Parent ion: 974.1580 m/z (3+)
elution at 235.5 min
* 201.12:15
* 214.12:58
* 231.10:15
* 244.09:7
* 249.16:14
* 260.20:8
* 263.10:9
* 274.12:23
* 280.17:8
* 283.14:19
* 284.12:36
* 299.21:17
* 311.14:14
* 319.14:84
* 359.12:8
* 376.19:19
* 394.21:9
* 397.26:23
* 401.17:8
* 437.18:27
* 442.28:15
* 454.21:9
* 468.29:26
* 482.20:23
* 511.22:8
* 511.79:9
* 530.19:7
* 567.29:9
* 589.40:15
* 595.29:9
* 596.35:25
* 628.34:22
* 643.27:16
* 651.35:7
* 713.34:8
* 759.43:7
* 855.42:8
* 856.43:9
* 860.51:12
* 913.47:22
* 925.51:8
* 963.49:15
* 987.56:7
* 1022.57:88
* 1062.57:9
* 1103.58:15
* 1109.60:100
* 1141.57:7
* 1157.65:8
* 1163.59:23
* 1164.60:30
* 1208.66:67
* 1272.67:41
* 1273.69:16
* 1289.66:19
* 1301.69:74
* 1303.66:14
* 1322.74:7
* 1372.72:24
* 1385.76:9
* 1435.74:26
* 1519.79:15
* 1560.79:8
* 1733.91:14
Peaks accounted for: 260.20 -> y2, 319.14 -> b3, 359.12 -> internal-DQD, 376.19 -> internal-IFD, 397.26 -> y3, 401.17 -> internal-SPSE, 454.21 -> a4, 468.29 -> y4, 482.20 -> b4, 511.79 -> y9(2+), 567.29 -> a5, 595.29 -> b5, 596.35 -> y5, 925.51 -> y8, 1022.57 -> y9, 1109.60 -> y10, 1208.66 -> y11
Top hit: GNFYIFDVLDQDGNIVSPSEIQAHLK at M+1
Reliability: about even
Other contenders: GNFYIFDVLDQDGN[Deamidated]IVSPSEIQAHLK, less likely; GNFYIFDVLDQ[Deamidated]DGNIVSPSEIQAHLK, less likely
Protein match: Carnitine O-palmitoyltransferase 2, mitochondrial (CPT2, P23786)
Location: 249-274
Protein's organism: Homo sapiens

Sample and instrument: Sampled organism(s): Homo sapiens. The sample: material: colon mucosa biopsy; clinical group: rheumatoid arthritis, gastrointestinal healthy; method: label-free LC-MS/MS, Q Exactive Plus, positive DDA. Enzymatic digestion was performed using trypsin. Fragmented by HCD.